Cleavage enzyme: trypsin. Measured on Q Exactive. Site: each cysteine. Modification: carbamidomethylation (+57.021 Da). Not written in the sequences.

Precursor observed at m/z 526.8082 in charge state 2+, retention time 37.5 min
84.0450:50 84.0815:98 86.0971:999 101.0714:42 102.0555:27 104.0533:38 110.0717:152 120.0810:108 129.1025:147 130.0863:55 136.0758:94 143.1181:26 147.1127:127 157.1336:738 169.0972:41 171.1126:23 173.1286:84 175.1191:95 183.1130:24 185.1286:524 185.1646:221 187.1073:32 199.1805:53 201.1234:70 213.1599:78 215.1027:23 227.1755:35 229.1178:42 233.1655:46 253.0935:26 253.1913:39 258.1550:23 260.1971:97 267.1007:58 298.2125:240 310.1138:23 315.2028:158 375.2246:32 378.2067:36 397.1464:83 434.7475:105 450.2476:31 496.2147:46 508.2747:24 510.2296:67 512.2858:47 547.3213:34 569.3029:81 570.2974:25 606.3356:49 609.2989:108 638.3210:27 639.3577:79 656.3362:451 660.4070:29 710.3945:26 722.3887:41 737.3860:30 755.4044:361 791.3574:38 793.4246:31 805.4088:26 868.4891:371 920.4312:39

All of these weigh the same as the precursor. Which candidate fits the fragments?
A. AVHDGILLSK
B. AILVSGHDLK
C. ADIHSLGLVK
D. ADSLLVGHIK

B fits best. Counting the matched b and y ions gives 2 for A, 13 for B, 1 for C and 3 for D.

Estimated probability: 99%
Fragment assignments: 84.0815 = imm. K-NH3; 86.0971 = imm. L/I; 110.0717 = imm. H; 129.1025 = y1-H2O+; 130.0863 = y1-NH3+; 147.1127 = y1+; 157.1336 = a2+; 169.0972 = internal-VS-H2O; 185.1286 = b2+; 185.1646 = internal-LV-CO; 187.1073 = internal-VS; 199.1805 = internal-IL-CO; 201.1234 = internal-DL-CO; 213.1599 = internal-LV; 227.1755 = internal-IL; 229.1178 = internal-DL; 253.0935 = internal-HD; 260.1971 = y2+; 298.2125 = b3+; 310.1138 = internal-GHD; 375.2246 = y3+; 378.2067 = y7++; 397.1464 = internal-SGHD; 434.7475 = y8++; 512.2858 = y4+; 569.3029 = y5+; 638.3210 = y6-H2O+; 656.3362 = y6+; 755.4044 = y7+; 793.4246 = b8+; 868.4891 = y8+